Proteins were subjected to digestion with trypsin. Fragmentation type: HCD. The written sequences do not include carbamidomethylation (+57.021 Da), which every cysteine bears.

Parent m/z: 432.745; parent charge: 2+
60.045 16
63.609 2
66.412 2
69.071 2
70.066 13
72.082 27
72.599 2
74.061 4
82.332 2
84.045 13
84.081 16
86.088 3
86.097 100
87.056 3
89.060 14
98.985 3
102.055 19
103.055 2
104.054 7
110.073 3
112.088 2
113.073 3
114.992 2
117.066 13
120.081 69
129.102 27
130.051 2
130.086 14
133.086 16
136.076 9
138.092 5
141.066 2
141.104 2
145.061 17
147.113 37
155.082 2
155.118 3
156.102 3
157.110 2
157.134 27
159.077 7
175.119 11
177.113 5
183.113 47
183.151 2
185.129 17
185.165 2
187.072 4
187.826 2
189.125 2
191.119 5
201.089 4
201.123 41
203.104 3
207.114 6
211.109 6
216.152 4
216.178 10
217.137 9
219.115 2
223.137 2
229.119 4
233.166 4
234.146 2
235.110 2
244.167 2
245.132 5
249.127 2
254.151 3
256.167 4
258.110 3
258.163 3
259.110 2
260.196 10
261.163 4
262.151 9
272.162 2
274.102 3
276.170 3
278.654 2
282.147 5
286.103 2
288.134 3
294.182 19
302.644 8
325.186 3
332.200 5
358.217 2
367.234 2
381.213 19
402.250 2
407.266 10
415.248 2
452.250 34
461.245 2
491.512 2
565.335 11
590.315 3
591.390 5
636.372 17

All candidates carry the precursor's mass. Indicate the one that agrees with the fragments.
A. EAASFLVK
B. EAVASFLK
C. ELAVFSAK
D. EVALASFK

Candidate D: EVALASFK.

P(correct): 99%
Marked peaks:
Imm-S: 60.05
Imm-V: 72.08
Imm-E-H2O: 84.05
Imm-K-NH3: 84.08
Imm-L/I: 86.10
a1: 102.06
Imm-F: 120.08
y1-H2O: 129.10
y1-NH3: 130.09
internal-AS-H2O: 141.07
y1: 147.11
internal-AL-CO: 157.13
internal-AS: 159.08
internal-AL: 185.13
a2: 201.12
internal-SF-CO: 207.11
b2-H2O: 211.11
b2: 229.12
internal-SF: 235.11
internal-ALA: 256.17
a3: 272.16
y2-H2O: 276.17
b3-H2O: 282.15
y2: 294.18
y3: 381.21
y4: 452.25
y5: 565.34
y6: 636.37